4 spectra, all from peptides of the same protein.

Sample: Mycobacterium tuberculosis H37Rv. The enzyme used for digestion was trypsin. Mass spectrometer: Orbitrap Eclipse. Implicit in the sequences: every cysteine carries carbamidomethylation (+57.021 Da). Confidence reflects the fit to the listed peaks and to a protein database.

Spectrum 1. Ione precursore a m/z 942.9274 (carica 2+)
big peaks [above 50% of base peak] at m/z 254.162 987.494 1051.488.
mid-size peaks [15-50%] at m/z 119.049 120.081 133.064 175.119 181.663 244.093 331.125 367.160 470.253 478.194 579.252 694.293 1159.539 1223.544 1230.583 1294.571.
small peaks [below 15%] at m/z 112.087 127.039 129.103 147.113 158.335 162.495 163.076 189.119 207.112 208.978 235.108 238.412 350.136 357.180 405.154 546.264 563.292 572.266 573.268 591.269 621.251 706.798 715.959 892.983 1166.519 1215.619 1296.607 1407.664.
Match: FSDQIAGDPFIDM[Oxidation]QER
ID confidence: 0.99
Ions assigned: y1 at 175.119; y4 at 579.252; y5 at 694.293; y8 at 1051.488; y9 at 1166.519; y10 at 1223.544; y11 at 1294.571; y12 at 1407.664; b2 at 235.108; b3 at 350.136; b4 at 478.194; b5 at 591.269; y8-CH4SO at 987.494; y10-CH4SO at 1159.539; y11-CH4SO at 1230.583; b5-H2O at 573.268; a2 at 207.112; int DQ at 244.093; int SDQ at 331.125; int DQI at 357.180; R-NH3 immonium at 112.087; F immonium at 120.081

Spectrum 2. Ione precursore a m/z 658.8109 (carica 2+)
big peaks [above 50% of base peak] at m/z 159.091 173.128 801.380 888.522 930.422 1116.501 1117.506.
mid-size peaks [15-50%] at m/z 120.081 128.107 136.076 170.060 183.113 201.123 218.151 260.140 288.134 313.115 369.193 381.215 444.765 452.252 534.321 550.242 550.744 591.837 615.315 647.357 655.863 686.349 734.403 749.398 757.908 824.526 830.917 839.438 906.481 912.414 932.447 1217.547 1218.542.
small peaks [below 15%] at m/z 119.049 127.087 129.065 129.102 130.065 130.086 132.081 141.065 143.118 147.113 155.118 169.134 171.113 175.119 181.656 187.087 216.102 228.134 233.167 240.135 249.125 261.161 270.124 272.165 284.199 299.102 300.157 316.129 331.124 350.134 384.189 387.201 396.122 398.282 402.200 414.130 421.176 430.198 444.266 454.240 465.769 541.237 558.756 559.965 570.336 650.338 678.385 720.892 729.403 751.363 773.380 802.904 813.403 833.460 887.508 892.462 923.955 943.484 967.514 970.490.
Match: VTWEDAYAYAK
ID confidence: 0.99
Ions assigned: y1 at 147.113; y2 at 218.151; y3 at 381.215; y4 at 452.252; y5 at 615.315; y6 at 686.349; y7 at 801.380; y8 at 930.422; y9 at 1116.501; y9²⁺ at 558.756; y10 at 1217.547; b2 at 201.123; b3 at 387.201; y1-H2O at 129.102; y1-NH3 at 130.086; y8-H2O at 912.414; y9-NH3²⁺ at 550.242; b2-H2O at 183.113; b3-H2O at 369.193; a2 at 173.128; int DAY at 350.134; int DAYA at 421.176; Y immonium at 136.076; W immonium at 159.091; y9-NH3²⁺ 13C at 550.744; y9 13C at 1117.506; y10 13C at 1218.542

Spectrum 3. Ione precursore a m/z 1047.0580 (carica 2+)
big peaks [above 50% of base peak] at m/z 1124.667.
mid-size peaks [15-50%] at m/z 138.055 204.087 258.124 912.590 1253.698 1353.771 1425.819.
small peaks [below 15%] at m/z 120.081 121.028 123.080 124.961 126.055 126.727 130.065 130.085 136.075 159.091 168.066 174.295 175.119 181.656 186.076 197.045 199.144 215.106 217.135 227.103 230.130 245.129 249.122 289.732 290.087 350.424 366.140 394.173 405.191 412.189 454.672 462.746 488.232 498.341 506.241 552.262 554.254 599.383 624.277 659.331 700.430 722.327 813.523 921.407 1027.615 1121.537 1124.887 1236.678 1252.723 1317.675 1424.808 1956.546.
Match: WAFTYATQPDVITTPLIR
ID confidence: 0.99
Ions assigned: y1 at 175.119; y4 at 498.341; y5 at 599.383; y6 at 700.430; y7 at 813.523; y8 at 912.590; y9 at 1027.615; y10 at 1124.667; y11 at 1252.723; y12 at 1353.771; y13 at 1424.808; b2 at 258.124; b3 at 405.191; b4 at 506.241; b4-H2O at 488.232; b6-H2O at 722.327; a2 at 230.130; int FT at 249.122; int FTY-H2O at 394.173; int FTY at 412.189; F immonium at 120.081; Y immonium at 136.075; W immonium at 159.091; y13 13C at 1425.819

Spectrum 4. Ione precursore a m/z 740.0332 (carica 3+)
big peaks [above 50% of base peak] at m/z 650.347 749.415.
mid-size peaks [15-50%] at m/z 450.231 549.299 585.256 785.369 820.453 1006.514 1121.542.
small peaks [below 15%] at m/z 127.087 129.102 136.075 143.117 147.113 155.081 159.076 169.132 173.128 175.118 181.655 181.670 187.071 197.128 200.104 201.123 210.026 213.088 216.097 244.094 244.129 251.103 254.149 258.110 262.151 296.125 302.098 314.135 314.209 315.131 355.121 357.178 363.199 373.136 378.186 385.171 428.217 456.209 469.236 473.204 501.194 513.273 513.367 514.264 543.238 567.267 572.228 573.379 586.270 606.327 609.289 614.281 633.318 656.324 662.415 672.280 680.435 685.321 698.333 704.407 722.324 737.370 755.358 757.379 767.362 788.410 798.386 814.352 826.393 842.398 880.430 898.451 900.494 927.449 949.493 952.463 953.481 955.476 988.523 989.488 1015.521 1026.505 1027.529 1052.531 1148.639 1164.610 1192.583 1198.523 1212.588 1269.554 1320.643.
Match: LSPDTAAEIGAADGEAVTVSTSR
ID confidence: 0.99
Ions assigned: y1 at 175.118; y2 at 262.151; y3 at 363.199; y4 at 450.231; y5 at 549.299; y6 at 650.347; y7 at 749.415; y8 at 820.453; y9 at 949.493; y10 at 1006.514; y11 at 1121.542; y12 at 1192.583; y14 at 1320.643; b2 at 201.123; b7 at 656.324; b8 at 785.369; b9 at 898.451; b10 at 955.476; b11 at 1026.505; y6-NH3 at 633.318; y10-NH3 at 989.488; b8-H2O at 767.362; a2 at 173.128; int AD-CO at 159.076; int AD at 187.071; int GAA at 200.104; int PD at 213.088; int ADG at 244.094; int TAA at 244.129; int AAD at 258.110; int PDT-H2O at 296.125; int DGE at 302.098; int PDT at 314.135; int GAAD at 315.131; int GEAV at 357.178; int ADGE at 373.136; int PDTA at 385.171; int PDTAA at 456.209

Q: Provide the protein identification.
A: NADH-quinone oxidoreductase subunit G (nuoG, P9WIV9).

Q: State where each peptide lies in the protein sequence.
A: FSDQIAGDPFIDMQER (173-188), WAFTYATQPDVITTPLIR (280-297), VTWEDAYAYAK (337-347), LSPDTAAEIGAADGEAVTVSTSR (738-760).

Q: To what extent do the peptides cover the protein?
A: Out of 806 residues, 68; that is 8%.